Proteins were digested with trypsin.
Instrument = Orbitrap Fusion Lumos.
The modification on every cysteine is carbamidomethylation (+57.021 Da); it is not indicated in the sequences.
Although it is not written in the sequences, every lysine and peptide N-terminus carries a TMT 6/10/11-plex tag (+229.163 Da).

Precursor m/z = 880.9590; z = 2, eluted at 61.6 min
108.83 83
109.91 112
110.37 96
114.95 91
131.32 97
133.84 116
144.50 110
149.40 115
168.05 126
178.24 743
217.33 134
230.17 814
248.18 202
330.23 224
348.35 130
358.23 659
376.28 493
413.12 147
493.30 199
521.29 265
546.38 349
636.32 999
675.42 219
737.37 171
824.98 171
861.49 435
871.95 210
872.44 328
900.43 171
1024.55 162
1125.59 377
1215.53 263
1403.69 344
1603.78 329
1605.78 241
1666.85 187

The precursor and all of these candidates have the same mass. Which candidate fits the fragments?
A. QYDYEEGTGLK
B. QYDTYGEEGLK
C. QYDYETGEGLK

B: QYDTYGEEGLK.

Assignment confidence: 0.99
Ion assignments:
ion	m/z
tag ion	230.17
a(1)	330.23
b(1)	358.23
y(1)	376.28
a(2)	493.30
b(2)	521.29
y(3)	546.38
b(3)	636.32
y(4)	675.42
b(4)	737.37
y(6)	861.49
precursor-H2O++	871.95
precursor-NH3++	872.44
b(5)	900.43
y(7)	1024.55
y(8)	1125.59
b(8)	1215.53
y(10)	1403.69